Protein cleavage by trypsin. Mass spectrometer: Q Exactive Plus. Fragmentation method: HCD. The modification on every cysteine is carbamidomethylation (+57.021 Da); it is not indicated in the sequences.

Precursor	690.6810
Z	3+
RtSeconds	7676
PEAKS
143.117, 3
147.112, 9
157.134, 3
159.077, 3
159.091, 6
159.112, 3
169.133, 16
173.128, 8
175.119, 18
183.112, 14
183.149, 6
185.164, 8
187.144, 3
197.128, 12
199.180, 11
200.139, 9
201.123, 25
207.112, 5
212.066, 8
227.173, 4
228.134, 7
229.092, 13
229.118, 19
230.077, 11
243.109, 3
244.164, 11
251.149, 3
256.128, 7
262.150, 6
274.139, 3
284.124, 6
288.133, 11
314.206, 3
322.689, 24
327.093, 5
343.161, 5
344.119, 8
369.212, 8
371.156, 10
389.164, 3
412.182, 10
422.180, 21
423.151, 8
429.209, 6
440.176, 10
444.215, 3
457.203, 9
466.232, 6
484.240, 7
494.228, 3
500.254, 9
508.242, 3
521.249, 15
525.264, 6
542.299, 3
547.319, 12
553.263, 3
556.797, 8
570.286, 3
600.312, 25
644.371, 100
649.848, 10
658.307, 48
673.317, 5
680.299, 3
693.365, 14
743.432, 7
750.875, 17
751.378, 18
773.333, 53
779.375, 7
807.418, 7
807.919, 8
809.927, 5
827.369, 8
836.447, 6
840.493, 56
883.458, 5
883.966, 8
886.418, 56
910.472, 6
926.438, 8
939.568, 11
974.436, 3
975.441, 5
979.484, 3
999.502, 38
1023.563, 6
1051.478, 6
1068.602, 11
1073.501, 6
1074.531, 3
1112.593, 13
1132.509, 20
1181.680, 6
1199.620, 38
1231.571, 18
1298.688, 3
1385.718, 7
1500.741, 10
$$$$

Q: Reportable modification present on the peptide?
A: No, nothing to report.

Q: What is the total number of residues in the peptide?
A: The peptide is 18 residues long.

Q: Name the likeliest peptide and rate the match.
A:
1. LDNNLDSVSLLIDHVCSR (almost certain)

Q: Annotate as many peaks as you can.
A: y1 = 175.119 | internal LL-CO = 199.180 | internal NL-CO = 200.139 | a2 = 201.123 | internal LL = 227.173 | internal NL = 228.134 | internal NN = 229.092 | b2 = 229.118 | internal DN = 230.077 | internal SVS-H2O = 256.128 | y2 = 262.150 | internal SVS = 274.139 | internal SLL = 314.206 | b3 = 343.161 | internal DNN = 344.119 | internal DSVS = 389.164 | y3 = 422.180 | a4 = 429.209 | b4-NH3 = 440.176 | b4 = 457.203 | y8++ = 500.254 | y4 = 521.249 | b5-NH3 = 553.263 | y9++ = 556.797 | b5 = 570.286 | y10++ = 600.312 | y11++ = 649.848 | y5 = 658.307 | y12++ = 693.365 | y13++ = 750.875 | y13++ 13C = 751.378 | y6 = 773.333 | y14++ = 807.418 | y14++ 13C = 807.919 | y7 = 886.418 | y8 = 999.502 | y9 = 1112.593 | y10 = 1199.620 | y11 = 1298.688 | y12 = 1385.718 | y13 = 1500.741

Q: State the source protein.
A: WD repeat-containing protein 26 (Wdr26, Q8C6G8), residues 303 to 320.

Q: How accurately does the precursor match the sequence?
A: The mass error is 0.0 ppm, as the calculated m/z is 690.6810.

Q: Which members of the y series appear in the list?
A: y1, y2, y3, y4, y5, y6, y7, y8, y9, y10, y11, y12, y13 and y14.